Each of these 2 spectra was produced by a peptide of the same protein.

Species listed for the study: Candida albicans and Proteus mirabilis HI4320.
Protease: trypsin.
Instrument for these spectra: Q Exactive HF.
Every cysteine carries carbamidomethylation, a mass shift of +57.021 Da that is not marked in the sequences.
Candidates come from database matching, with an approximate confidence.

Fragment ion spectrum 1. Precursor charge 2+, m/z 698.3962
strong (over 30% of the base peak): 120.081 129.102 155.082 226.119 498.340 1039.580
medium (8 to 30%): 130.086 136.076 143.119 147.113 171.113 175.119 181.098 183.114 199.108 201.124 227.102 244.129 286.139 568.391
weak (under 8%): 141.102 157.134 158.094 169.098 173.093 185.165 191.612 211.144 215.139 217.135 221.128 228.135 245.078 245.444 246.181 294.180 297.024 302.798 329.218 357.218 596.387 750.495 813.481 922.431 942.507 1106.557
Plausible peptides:
1. ATALPESLDPLLR - 99%
Peaks accounted for:
y1 175.119
y4 498.340
y7 813.481
y9 1039.580
b2 173.093
b3 244.129
b4 357.218
y1-NH3 158.094
b2-H2O 155.082
b3-H2O 226.119
a4 329.218
internal-SL-H2O 183.114
internal-PE-CO 199.108
internal-SL 201.124
internal-LP 211.144
internal-PE 227.102

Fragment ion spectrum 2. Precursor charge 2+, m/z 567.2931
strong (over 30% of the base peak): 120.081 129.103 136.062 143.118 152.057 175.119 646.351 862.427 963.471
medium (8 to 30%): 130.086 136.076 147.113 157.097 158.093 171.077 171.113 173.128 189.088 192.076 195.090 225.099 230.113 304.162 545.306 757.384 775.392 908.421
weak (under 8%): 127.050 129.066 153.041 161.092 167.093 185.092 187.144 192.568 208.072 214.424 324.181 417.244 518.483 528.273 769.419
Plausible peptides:
1. GITSETQLER - 99%
Peaks accounted for:
y1 175.119
y2 304.162
y3 417.244
y4 545.306
y5 646.351
y6 775.392
y7 862.427
y8 963.471
b2 171.113
y1-NH3 158.093
y4-NH3 528.273
y6-H2O 757.384
a2 143.118
internal-TS-CO 161.092
internal-TS-H2O 171.077
internal-TS 189.088
internal-TQ 230.113

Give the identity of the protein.
Single-stranded-DNA-specific exonuclease RecJ (recJ, B4F0M8, Proteus mirabilis).

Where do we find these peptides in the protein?
ATALPESLDPLLR (15-27), GITSETQLER (34-43).

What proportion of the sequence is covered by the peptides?
4% (23 of 577 residues).